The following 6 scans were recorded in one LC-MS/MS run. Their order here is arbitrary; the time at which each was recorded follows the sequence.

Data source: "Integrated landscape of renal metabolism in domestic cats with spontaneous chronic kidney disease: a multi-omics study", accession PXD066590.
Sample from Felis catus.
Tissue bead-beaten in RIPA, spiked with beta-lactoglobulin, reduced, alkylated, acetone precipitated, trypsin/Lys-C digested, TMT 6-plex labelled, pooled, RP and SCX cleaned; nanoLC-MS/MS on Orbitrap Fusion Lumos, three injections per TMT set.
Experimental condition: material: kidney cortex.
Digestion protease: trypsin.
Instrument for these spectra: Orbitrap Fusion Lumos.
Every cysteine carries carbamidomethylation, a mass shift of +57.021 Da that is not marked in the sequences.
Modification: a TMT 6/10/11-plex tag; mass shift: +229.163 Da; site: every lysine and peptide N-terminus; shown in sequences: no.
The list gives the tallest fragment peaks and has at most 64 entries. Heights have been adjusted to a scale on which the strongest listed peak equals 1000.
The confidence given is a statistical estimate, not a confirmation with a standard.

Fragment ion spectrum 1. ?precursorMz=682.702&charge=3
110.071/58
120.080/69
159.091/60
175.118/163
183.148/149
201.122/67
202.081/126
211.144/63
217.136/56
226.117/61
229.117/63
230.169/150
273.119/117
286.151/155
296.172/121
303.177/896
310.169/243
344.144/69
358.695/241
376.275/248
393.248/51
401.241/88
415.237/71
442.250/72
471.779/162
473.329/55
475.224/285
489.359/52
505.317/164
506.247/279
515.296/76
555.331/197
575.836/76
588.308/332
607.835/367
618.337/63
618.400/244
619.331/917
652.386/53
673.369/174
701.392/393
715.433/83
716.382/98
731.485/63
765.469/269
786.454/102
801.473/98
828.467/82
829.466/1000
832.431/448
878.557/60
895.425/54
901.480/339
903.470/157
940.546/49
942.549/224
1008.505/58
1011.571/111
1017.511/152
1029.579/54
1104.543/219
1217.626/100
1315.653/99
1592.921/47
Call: M[Oxidation]ELPIISNAMLIGDQR
Estimated confidence: confident
Annotated peaks:
- y1, 175.118
- internal-LP-CO, 183.148
- internal-IS, 201.122
- internal-SN, 202.081
- internal-LP, 211.144
- whole tag, 230.169
- internal-SNA, 273.119
- y2-NH3, 286.151
- y2, 303.177
- internal-MLIG, 415.237
- b2-CH4SO, 442.250
- y4, 475.224
- b2, 506.247
- b3-CH4SO, 555.331
- y5, 588.308
- b3, 619.331
- b4-CH4SO, 652.386
- y6, 701.392
- b4, 716.382
- b5-CH4SO, 765.469
- a5, 801.473
- b5, 829.466
- y7, 832.431
- b6-CH4SO, 878.557
- y8, 903.470
- b6, 942.549
- b7-H2O, 1011.571
- y9, 1017.511
- b7, 1029.579
- y10, 1104.543
- y11, 1217.626
RT: 145.6 min

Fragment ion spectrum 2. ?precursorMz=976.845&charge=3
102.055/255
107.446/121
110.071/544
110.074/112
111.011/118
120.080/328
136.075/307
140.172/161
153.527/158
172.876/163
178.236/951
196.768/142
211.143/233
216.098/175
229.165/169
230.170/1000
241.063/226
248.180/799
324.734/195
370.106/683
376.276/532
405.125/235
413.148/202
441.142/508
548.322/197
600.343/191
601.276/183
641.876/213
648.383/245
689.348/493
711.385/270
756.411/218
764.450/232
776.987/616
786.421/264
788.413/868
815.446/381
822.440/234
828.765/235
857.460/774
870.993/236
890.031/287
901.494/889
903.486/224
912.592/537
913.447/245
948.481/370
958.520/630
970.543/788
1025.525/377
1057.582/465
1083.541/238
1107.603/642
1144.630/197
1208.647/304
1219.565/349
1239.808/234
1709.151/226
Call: LGCEVLGVSVDSQFTHLAWINTPR
Estimated confidence: confident
Annotated peaks:
- imm(E), 102.055
- imm(H), 110.071
- imm(F), 120.080
- whole tag, 230.170
- y5, 600.343
- b4, 689.348
- y6, 786.421
- b5, 788.413
- y7, 857.460
- b6, 901.494
- b7, 958.520
- y8, 970.543
- b8, 1057.582
- y9, 1107.603
- b9, 1144.630
- y10, 1208.647
RT: 149.0 min

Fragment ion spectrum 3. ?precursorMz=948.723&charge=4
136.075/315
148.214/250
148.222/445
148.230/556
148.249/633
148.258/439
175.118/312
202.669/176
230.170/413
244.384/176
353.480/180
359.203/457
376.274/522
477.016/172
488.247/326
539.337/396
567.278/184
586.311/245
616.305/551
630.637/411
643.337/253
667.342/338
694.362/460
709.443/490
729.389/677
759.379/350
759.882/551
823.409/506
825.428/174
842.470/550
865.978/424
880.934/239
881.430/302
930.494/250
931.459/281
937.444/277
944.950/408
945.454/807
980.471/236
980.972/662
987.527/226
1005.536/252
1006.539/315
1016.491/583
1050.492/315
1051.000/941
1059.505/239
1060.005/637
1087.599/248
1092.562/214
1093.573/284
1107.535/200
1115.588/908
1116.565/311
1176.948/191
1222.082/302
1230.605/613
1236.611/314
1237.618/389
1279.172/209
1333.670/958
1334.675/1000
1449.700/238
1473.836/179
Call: REDAITQQNTMQNEAASLLDPGSSYLLQEPSR
Estimated confidence: confident
Annotated peaks:
- imm(Y), 136.075
- y1, 175.118
- whole tag, 230.170
- y3, 359.203
- y4, 488.247
- b8^2+, 586.311
- y5, 616.305
- b9^2+, 643.337
- y12^2+, 667.342
- y6, 729.389
- b11^2+, 759.379
- b11^2+ iso1, 759.882
- b12^2+, 823.409
- y7, 842.470
- b14^2+, 944.950
- b14^2+ iso1, 945.454
- b15^2+, 980.471
- y8-H2O, 987.527
- y8, 1005.536
- y8 iso1, 1006.539
- b17-H2O^2+, 1050.492
- b17-NH3^2+, 1051.000
- b17^2+, 1059.505
- y9, 1092.562
- y9 iso1, 1093.573
- b18-NH3^2+, 1107.535
- y11, 1236.611
- y11 iso1, 1237.618
- y12, 1333.670
- y12 iso1, 1334.675
RT: 139.7 min

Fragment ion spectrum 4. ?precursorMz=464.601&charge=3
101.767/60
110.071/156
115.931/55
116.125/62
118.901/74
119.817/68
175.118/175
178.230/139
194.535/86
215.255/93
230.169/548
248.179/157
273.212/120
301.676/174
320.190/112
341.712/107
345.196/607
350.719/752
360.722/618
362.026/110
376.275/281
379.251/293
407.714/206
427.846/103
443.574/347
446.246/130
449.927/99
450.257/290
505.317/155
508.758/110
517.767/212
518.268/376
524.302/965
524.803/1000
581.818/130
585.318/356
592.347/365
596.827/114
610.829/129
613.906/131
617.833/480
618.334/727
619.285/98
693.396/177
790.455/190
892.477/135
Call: DTRPTSEK
Estimated confidence: confident
Annotated peaks:
- whole tag, 230.169
- b3^2+, 301.676
- b1, 345.196
- y1, 376.275
- b2, 446.246
- y2, 505.317
- b7^2+, 508.758
- y7^2+, 524.302
- y7^2+ iso1, 524.803
- b3-NH3, 585.318
- y3, 592.347
- y4, 693.396
- y5, 790.455
RT: 18.2 min

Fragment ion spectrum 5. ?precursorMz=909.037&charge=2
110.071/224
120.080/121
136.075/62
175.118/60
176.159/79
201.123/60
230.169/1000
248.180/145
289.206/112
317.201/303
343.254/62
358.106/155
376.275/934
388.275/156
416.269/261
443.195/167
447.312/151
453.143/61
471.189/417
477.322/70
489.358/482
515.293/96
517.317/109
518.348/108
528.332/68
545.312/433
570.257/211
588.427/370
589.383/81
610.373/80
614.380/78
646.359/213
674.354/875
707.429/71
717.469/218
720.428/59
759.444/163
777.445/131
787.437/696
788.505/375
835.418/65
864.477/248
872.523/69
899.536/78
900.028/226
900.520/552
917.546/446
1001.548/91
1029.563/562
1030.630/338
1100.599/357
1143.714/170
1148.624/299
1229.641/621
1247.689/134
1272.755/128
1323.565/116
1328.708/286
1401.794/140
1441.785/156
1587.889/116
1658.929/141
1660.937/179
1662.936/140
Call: SVEELLEAEVLK
Estimated confidence: confident
Annotated peaks:
- whole tag, 230.169
- a1, 289.206
- b1, 317.201
- y1, 376.275
- a2, 388.275
- b2, 416.269
- y2, 489.358
- a3, 517.317
- b3, 545.312
- y3, 588.427
- a4, 646.359
- b4, 674.354
- y4, 717.469
- a5, 759.444
- b5, 787.437
- y5, 788.505
- a6, 872.523
- y6-H2O, 899.536
- parent-H2O^2+, 900.028
- b6, 900.520
- y6, 917.546
- b7, 1029.563
- y7, 1030.630
- b8, 1100.599
- y8, 1143.714
- b9, 1229.641
- y9, 1272.755
- b10, 1328.708
- y10, 1401.794
- b11, 1441.785
RT: 150.0 min

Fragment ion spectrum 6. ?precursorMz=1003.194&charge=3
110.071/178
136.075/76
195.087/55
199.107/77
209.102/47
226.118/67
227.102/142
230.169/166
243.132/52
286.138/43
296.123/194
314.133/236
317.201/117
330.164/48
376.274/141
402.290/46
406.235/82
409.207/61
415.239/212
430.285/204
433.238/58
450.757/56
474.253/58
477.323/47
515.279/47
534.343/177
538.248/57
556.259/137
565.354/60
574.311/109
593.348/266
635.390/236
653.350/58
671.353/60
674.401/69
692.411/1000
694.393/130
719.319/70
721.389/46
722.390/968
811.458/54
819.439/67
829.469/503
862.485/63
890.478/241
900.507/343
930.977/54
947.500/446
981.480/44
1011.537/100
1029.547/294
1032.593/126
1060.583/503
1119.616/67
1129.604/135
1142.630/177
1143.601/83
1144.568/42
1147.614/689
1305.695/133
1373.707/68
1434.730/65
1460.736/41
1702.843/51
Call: SLYEPAGLSPESLEYIEAHGTGTK
Estimated confidence: confident
Annotated peaks:
- imm(H), 110.071
- imm(Y), 136.075
- internal-HG, 195.087
- internal-EP-CO, 199.107
- internal-AH, 209.102
- internal-PAG, 226.118
- internal-EP, 227.102
- whole tag, 230.169
- internal-LE, 243.132
- internal-SPE-H2O, 296.123
- internal-SPE, 314.133
- b1, 317.201
- internal-ESL, 330.164
- y1, 376.274
- a2, 402.290
- y6-H2O^2+, 406.235
- y6^2+, 415.239
- b2, 430.285
- y7^2+, 450.757
- y2, 477.323
- y8^2+, 515.279
- y3, 534.343
- internal-PESLE, 556.259
- a3, 565.354
- b3, 593.348
- y4, 635.390
- y10^2+, 653.350
- y5-H2O, 674.401
- y5, 692.411
- a4, 694.393
- internal-PESLEY, 719.319
- b4, 722.390
- y6-H2O, 811.458
- b5, 819.439
- y6, 829.469
- a6, 862.485
- b6, 890.478
- y7, 900.507
- y15^2+, 930.977
- b7, 947.500
- y8-H2O, 1011.537
- y8, 1029.547
- a8, 1032.593
- b8, 1060.583
- a9, 1119.616
- b9-H2O, 1129.604
- y9, 1142.630
- b9, 1147.614
- y10, 1305.695
- b11, 1373.707
- y11, 1434.730
- b12, 1460.736
RT: 131.2 min